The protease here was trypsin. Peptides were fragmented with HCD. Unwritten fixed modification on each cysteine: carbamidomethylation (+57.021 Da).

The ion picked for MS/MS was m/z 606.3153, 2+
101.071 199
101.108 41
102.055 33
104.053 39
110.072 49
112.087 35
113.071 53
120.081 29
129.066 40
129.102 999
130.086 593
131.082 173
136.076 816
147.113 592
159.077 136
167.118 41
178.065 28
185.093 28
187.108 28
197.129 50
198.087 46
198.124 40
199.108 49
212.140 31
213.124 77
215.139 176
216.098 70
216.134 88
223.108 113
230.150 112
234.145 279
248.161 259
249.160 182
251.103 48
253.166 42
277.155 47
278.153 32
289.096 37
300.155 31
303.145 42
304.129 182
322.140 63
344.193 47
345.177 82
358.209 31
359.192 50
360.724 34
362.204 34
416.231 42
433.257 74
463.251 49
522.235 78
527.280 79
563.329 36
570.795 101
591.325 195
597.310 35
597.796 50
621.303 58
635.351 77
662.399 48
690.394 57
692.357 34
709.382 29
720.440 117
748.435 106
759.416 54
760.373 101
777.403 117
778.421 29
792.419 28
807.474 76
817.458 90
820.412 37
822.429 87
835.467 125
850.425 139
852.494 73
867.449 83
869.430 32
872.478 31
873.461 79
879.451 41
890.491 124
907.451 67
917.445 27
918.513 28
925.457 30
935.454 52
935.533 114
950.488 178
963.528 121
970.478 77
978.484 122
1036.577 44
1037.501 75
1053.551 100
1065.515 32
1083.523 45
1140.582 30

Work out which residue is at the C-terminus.
The residue is lysine (K).

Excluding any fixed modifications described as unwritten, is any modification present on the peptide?
No, nothing to report.

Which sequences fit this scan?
{"ASYIRVCQSK": 0.99}

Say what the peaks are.
Q immonium 101.071 | K immonium 101.108 | R-NH3 immonium 112.087 | y(1)-H2O 129.102 | y(1)-NH3 130.086 | a(2) 131.082 | Y immonium 136.076 | y(1) 147.113 | b(2) 159.077 | internal-QS-H2O 198.087 | internal-QS 216.098 | y(2)-H2O 216.134 | internal-SY-CO 223.108 | y(2) 234.145 | internal-YI-CO 249.160 | internal-SY 251.103 | internal-YI 277.155 | internal-CQ 289.096 | b(3)-H2O 304.129 | b(3) 322.140 | y(3)-H2O 344.193 | y(3)-NH3 345.177 | y(3) 362.204 | internal-YIR 433.257 | y(4) 522.235 | y(8)++ 527.280 | a(5) 563.329 | y(9)++ 570.795 | b(5) 591.325 | parent-H2O++ 597.310 | parent-NH3++ 597.796 | y(5) 621.303 | a(6) 662.399 | b(6) 690.394 | y(6)-NH3 760.373 | y(6) 777.403 | a(7) 822.429 | b(7) 850.425 | y(7)-H2O 872.478 | y(7)-NH3 873.461 | y(7) 890.491 | a(8) 950.488 | b(8) 978.484 | y(8) 1053.551 | b(9) 1065.515 | y(9) 1140.582

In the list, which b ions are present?
b2, b3, b5, b6, b7, b8 and b9.

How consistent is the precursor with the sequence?
We calculate m/z 606.3137, so the error is +2.6 ppm.

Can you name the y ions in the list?
y1, y2, y3, y4, y5, y6, y7, y8 and y9.